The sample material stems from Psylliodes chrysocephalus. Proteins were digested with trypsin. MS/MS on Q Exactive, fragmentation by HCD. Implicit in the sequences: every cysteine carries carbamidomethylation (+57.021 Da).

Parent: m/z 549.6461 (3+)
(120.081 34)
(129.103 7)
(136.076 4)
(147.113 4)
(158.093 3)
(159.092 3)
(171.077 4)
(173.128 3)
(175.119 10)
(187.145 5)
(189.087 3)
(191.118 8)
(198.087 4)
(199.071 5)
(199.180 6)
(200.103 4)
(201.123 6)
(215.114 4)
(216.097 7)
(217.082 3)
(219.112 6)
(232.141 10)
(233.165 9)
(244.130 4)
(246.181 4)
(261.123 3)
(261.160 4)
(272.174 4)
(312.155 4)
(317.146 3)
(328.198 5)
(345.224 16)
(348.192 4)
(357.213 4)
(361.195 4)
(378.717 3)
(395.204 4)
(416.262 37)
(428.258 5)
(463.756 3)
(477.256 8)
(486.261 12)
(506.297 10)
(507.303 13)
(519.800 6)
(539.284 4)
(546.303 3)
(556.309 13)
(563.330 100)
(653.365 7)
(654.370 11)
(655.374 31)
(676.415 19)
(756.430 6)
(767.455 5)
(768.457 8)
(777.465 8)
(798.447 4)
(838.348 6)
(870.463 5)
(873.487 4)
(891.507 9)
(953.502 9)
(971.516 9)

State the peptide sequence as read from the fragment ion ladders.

The precursor at m/z 549.6461, charge 3+, has a neutral mass of 1645.916 Da.

The y-ion series, read from the C-terminus, with a start of 19.018 (water plus a proton):
y1 175.119: +156.101 = R
y2 232.141: +57.022 = G
y3 345.224: +113.083 = L/I
y4 416.262: +71.038 = A
y5 563.330: +147.068 = F
y6 676.415: +113.085 = L/I
y7 777.465: +101.050 = T
y8 891.507: +114.042 = N
From: last y ion; to: whole peptide (MH+); difference: 755.42 = an unread stretch

b series from the N-terminal end, starting value H+ (1.007):
b2 244.130: +243.123 = a gap that could be D + K, or R + S
b3 357.213: +113.083 = L/I
b5 556.309: +199.096 = a gap that could be A + Q
b6 655.374: +99.065 = V
b7 756.430: +101.056 = T
b8 870.463: +114.033 = N
b9 971.516: +101.053 = T

That gives {243.123}L{199.096}VTNTLFALGR; these steps do not settle the rest. L is written for L/I.

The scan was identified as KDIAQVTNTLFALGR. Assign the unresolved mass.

243.123 Da is KD, whose residues add up to 243.122.
199.096 Da is AQ, whose residues add up to 199.096.
Peptide mass: 1645.915 Da (calculated).

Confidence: 99%
Explained peaks: 563.330 y(5), 416.262 y(4), 120.081 F immonium, 655.374 b(6), 676.415 y(6), 345.224 y(3), 556.309 b(5), 486.261 b(9) 2+, 232.141 y(2), 175.119 y(1), 971.516 b(9), 233.165 LF-CO internal, 891.507 y(8), 953.502 b(9)-H2O, 477.256 b(9)-H2O 2+, 777.465 y(7), 191.118 FA-CO internal, 216.097 TN internal, 219.112 FA internal, 201.123 VT internal, 756.430 b(7), 870.463 b(8), 215.114 y(2)-NH3, 198.087 TN-H2O internal, 261.160 LF internal, 873.487 y(8)-H2O, 200.103 AQ internal, 244.130 b(2), 539.284 b(5)-NH3, 357.213 b(3), 317.146 TNT internal, 173.128 VT-CO internal, 546.303 y(5)-NH3, 378.717 b(7) 2+, 158.093 y(1)-NH3